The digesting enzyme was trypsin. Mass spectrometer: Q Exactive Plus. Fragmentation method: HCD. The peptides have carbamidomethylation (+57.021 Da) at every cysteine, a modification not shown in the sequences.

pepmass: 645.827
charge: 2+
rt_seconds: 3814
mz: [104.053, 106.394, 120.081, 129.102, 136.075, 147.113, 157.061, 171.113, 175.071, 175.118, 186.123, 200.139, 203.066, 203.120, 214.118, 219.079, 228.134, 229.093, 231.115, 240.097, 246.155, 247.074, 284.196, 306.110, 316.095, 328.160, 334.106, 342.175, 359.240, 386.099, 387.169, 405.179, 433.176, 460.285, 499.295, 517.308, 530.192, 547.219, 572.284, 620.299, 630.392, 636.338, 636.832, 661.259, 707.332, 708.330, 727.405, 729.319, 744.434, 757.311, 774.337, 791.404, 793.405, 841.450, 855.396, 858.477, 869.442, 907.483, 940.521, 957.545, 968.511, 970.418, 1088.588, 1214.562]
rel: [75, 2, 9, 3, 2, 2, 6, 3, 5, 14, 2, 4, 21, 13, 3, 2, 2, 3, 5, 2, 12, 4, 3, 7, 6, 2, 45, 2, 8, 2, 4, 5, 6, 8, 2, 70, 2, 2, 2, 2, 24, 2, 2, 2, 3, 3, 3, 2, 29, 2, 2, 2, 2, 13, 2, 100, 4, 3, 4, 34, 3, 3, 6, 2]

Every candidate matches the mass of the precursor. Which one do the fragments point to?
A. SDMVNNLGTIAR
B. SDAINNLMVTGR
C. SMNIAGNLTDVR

A fits best. Number of matched b and y ions: 16 for A, 3 for B and 2 for C.

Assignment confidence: very strong
Peak annotations: immonium M = 104.053 | LG internal = 171.113 | a2 = 175.071 | y1 = 175.118 | VN-28 internal = 186.123 | NL-28 internal = 200.139 | b2 = 203.066 | MV-28 internal = 203.120 | VN internal = 214.118 | DM-28 internal = 219.079 | NL internal = 228.134 | NN internal = 229.093 | MV internal = 231.115 | y2 = 246.155 | DM internal = 247.074 | a3 = 306.110 | b3-18 = 316.095 | VNN internal = 328.160 | b3 = 334.106 | NNL internal = 342.175 | y3 = 359.240 | a4 = 405.179 | b4 = 433.176 | y4 = 460.285 | y5-18 = 499.295 | y5 = 517.308 | b5-17 = 530.192 | b5 = 547.219 | y6 = 630.392 | b6 = 661.259 | y7-17 = 727.405 | y7 = 744.434 | b7-17 = 757.311 | b7 = 774.337 | y8-17 = 841.450 | y8 = 858.477 | y9-17 = 940.521 | y9 = 957.545 | y10 = 1088.588